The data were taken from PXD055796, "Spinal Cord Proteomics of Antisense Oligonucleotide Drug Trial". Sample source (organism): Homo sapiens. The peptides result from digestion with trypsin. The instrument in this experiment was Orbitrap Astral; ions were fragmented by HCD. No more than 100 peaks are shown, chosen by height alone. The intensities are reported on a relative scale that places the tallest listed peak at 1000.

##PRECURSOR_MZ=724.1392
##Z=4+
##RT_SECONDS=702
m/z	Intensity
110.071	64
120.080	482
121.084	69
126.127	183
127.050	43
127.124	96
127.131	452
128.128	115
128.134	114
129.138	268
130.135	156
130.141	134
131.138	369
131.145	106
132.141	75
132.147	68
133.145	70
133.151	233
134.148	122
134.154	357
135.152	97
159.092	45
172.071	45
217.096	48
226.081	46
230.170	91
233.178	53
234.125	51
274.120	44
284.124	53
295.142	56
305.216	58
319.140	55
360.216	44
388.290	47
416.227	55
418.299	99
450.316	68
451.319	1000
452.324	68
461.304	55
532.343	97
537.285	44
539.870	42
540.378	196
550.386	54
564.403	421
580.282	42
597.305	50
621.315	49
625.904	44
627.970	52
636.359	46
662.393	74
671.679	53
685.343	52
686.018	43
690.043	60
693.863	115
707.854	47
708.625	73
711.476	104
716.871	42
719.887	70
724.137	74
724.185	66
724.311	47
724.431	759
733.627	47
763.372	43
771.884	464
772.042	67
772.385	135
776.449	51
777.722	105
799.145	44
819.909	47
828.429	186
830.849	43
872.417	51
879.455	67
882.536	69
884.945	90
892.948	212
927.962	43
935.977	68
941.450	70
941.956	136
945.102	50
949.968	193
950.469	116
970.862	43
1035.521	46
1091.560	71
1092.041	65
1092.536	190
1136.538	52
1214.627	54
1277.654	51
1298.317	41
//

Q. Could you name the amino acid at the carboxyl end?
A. Lysine [K].

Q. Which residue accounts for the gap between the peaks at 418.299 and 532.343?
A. A gap of 114.044 fits asparagine (N), residue mass 114.043.

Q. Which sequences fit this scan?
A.
#1 (tmtpro)-INESTQNWHQLENIGNFIK(tmtpro) [near certain]

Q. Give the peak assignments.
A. 110.071 (imm(H)) | 120.080 (imm(F)) | 121.084 (imm(F) iso1) | 126.127 (reporter) | 127.124 (reporter) | 127.131 (reporter) | 128.128 (reporter) | 128.134 (reporter) | 129.138 (reporter) | 130.135 (reporter) | 130.141 (reporter) | 131.138 (reporter) | 131.145 (reporter) | 132.141 (reporter) | 132.147 (reporter) | 133.145 (reporter) | 133.151 (reporter) | 134.148 (reporter) | 134.154 (reporter) | 135.152 (reporter) | 159.092 (imm(W)) | 172.071 (internal GN) | 305.216 (whole tag) | 319.140 (internal GNF) | 418.299 (b_1) | 451.319 (y_1) | 452.324 (y_1 iso1) | 532.343 (b_2) | 564.403 (y_2) | 707.854 (b_9(2+)) | 711.476 (y_3) | 719.887 (parent-NH3(4+)) | 724.137 (parent(4+)) | 763.372 (b_10-NH3(2+)) | 771.884 (b_10(2+)) | 772.385 (b_10(2+) iso1) | 819.909 (b_11-NH3(2+)) | 828.429 (b_11(2+)) | 882.536 (y_5) | 892.948 (b_12(2+)) | 941.450 (b_13-NH3(2+)) | 941.956 (b_13-NH3(2+) iso1) | 949.968 (b_13(2+)) | 950.469 (b_13(2+) iso1) | 1091.560 (b_7) | 1092.041 (b_16(2+)) | 1277.654 (b_8)